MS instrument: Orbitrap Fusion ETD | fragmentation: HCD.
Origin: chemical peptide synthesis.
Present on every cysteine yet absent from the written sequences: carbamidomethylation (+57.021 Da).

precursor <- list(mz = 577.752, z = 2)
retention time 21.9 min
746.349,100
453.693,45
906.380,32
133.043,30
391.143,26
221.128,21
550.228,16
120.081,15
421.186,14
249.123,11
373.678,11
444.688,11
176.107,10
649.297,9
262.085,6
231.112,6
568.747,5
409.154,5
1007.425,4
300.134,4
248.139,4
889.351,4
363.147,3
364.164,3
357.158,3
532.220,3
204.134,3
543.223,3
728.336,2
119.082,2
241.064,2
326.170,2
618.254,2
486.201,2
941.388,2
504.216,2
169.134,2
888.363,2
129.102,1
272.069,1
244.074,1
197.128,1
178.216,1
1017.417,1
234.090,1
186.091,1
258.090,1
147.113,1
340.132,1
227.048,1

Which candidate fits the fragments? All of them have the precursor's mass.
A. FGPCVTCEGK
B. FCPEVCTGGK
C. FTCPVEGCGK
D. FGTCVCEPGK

Candidate C, FTCPVEGCGK.

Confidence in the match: almost certain
Ions assigned: 147.113 y1 | 204.134 y2 | 364.164 y3 | 421.186 y4 | 550.228 y5 | 649.297 y6 | 746.349 y7 | 373.678 y7^2 | 906.380 y8 | 453.693 y8^2 | 1007.425 y9 | 504.216 y9^2 | 249.123 b2 | 409.154 b3 | 129.102 y1-18 | 532.220 y5-18 | 728.336 y7-18 | 888.363 y8-18 | 889.351 y8-17 | 444.688 y8-18^2 | 231.112 b2-18 | 391.143 b3-18 | 221.128 a2 | 568.747 p-18^2 | 169.134 int PV-28 | 197.128 int PV | 234.090 int TC-28 | 244.074 int TC-18 | 258.090 int CP | 262.085 int TC | 326.170 int PVE | 357.158 int CPV | 486.201 int CPVE | 543.223 int PVEGC | 120.081 immonium F | 133.043 immonium C(cam)